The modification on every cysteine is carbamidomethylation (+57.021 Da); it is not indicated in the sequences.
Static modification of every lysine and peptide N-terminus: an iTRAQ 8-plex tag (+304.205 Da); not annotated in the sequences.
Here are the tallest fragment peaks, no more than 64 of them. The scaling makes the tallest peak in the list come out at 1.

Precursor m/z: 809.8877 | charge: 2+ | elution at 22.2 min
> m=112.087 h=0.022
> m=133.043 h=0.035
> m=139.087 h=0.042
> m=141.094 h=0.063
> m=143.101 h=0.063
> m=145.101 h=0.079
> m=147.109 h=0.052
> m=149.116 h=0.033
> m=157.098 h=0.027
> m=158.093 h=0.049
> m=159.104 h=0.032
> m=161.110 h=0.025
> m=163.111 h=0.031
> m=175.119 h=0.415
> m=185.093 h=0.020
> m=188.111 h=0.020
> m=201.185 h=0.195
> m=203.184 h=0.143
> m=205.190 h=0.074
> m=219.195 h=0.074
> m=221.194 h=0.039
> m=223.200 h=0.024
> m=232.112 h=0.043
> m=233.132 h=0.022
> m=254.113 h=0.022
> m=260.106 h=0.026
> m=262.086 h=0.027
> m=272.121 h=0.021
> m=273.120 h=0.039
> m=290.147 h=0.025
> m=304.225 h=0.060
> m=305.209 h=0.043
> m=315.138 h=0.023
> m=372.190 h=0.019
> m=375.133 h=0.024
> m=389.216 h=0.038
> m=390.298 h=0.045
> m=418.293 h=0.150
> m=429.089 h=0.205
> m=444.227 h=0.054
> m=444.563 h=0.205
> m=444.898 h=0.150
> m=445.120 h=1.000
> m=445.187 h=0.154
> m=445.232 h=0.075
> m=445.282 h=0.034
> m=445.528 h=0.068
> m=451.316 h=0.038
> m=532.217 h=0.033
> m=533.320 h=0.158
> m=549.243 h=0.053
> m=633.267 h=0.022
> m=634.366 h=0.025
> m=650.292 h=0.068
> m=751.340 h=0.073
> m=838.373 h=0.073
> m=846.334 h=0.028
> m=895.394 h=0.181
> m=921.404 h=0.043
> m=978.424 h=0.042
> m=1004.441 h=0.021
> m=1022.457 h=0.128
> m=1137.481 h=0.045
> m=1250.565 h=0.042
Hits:
1. LDTM[Oxidation]STTCVDR (0.99)
PTMs: oxidation on M4
Molecular formula: C57[13C]7H111N18[15N]O25S2
Calculated mass: 1617.7645 Da
Precursor mass error: -2.3 ppm
Share of listed intensity explained: 31%
Order not fixed by the main ion series: none
Fragment matches: 112.087 Imm-R-17, 133.043 Imm-C(cam), 158.093 y1-17, 175.119 y1, 273.120 y2-17, 290.147 y2, 305.209 whole tag, 372.190 y3-17, 375.133 int CVD, 389.216 y3, 390.298 a1, 418.293 b1, 532.217 y4-17, 533.320 b2, 549.243 y4, 633.267 y5-17, 634.366 b3, 650.292 y5, 751.340 y6, 838.373 y7, 921.404 y8-64, 1022.457 y9-64, 1137.481 y10-64

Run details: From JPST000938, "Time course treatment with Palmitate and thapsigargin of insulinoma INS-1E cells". The specimen is from Rattus rattus. Recorded for this sample: material: INS-1E insulinoma cells; strain: INS-1E. enzyme=trypsin. MS/MS on LTQ Orbitrap Velos, fragmentation by HCD.